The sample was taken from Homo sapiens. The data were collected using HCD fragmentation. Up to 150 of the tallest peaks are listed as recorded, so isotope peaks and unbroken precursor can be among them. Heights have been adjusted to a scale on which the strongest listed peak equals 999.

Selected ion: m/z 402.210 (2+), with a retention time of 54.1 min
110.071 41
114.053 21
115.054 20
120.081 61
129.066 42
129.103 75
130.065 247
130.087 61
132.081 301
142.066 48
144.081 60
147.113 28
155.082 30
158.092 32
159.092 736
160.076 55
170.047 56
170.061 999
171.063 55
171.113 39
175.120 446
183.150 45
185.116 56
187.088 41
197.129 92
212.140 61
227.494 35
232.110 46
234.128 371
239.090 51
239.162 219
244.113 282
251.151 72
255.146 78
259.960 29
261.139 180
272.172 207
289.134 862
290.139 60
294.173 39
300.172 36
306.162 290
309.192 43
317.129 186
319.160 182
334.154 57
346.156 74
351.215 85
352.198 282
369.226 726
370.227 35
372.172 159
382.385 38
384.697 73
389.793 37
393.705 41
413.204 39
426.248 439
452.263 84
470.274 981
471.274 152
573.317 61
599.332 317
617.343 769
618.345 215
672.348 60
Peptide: WFTPPR (prob. 90%)
Formula: C40H54N10O8 | Cleavages seen: 5 of 5 | Protein: DNA polymerase subunit gamma-2 (POLG2, Q9UHN1) | Protein positions: 241-246 | Precursor neutral mass: 802.405 Da
Annotated peaks: 175.120 y1, 272.172 y2, 369.226 y3, 470.274 y4, 617.343 y5, 334.154 b2, 158.092 y1-NH3, 255.146 y2-NH3, 351.215 y3-H2O, 352.198 y3-NH3, 452.263 y4-H2O, 599.332 y5-H2O, 300.172 y5-H2O++, 306.162 a2, 393.705 parent-NH3++, 120.081 immonium F, 159.092 immonium W, 370.227 y3 iso1, 471.274 y4 iso1, 618.345 y5 iso1